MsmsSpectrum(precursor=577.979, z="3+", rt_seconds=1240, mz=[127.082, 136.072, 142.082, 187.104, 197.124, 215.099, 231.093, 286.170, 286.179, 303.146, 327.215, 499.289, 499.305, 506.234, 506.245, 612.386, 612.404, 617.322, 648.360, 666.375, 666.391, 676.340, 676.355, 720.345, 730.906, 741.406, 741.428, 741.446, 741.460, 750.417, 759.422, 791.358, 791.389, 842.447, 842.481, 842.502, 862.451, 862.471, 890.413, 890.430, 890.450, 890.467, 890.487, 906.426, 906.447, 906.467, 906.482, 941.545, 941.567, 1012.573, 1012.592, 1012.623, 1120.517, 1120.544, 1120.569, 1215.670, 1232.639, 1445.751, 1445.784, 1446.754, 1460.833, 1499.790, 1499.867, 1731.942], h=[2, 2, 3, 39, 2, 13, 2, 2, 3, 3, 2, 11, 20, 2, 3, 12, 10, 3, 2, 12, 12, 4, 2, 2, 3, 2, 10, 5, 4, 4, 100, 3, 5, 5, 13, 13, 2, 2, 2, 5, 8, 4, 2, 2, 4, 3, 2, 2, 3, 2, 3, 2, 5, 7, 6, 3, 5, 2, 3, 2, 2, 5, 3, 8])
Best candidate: DVGEYRAVTELGRPVA
Confidence in the match: 99%
Modifications: none
Elemental formula: C75H122N22O25
Backbone bonds with an ion: 10 of 15
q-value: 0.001
Protein: HLA class II histocompatibility antigen, DR beta 3 chain (HLA-DRB3, P79483)
Location: 72-87
Precursor neutral mass: 1730.915 Da
Order not shown by the fragments: D1-V2, Y5-R6, G12-R13, P14-A16
Peak annotations:
  187.104 a2
  215.099 b2
  286.179 y3
  327.215 internal RAV
  499.305 y5
  506.234 internal GEYR
  612.386 y6
  617.322 b11 2+
  666.375 y12 2+
  720.345 b6
  730.906 y13 2+
  741.428 y7
  750.417 y14-H2O 2+
  759.422 y14 2+
  791.358 b7
  842.481 y8
  862.451 a8
  890.430 b8
  941.545 y9
  1012.573 y10
  1120.517 b10
  1446.754 b13
  1460.833 y13
  1499.790 y14-H2O

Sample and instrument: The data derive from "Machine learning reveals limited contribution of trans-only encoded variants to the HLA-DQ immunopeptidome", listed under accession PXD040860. Sample organism: Homo sapiens. Recorded for this sample: run type: fraction series; strain: IHW09075; material: HLA-homozygous B lymphoblastoid cells; medium: RPMI with 15% fetal bovine serum and sodium pyruvate; extract: HLA-DQ-bound peptides (SPVL3 antibody affinity eluate); fraction: RP-HPLC fraction 20. Note that the peptides were measured with no protease digestion. Spectra from TripleTOF 5600.